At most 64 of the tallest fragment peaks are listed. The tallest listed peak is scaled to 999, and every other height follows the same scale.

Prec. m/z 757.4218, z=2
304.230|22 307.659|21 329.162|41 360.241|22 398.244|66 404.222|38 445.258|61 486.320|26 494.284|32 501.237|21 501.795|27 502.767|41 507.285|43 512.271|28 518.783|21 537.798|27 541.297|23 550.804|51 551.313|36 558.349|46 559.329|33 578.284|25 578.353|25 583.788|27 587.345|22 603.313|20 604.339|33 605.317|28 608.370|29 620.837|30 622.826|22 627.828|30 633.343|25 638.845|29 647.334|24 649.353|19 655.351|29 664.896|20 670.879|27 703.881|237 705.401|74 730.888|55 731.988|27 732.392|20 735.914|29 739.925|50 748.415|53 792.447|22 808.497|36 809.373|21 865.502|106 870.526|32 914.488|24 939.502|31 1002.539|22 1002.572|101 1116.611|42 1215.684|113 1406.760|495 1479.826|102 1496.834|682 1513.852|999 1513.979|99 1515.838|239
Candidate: [Carbamidomethyl]-QLVNHGHILVNGR
Certainty: less likely
Ion assignments:
m/z 445.26: y4
m/z 558.35: y5
m/z 808.50: y7
m/z 865.50: y8
m/z 1002.57: y9
m/z 501.80: y9²⁺
m/z 1116.61: y10
m/z 1215.68: y11
m/z 664.90: y12²⁺
m/z 398.24: b3
m/z 649.35: b5
m/z 329.16: y3-NH3
m/z 494.28: b4-H2O
m/z 939.50: b8-NH3
m/z 633.34: b11-NH3²⁺
m/z 748.42: p-H2O²⁺
m/z 1513.85: p

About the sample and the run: Organism(s): Arabidopsis thaliana. Recorded for this sample: material: seedlings; time: 10 days; extract: anti-GFP immunoprecipitation. Proteolysis: trypsin. Tandem mass spectra were obtained on timsTOF Pro by means of CID fragmentation.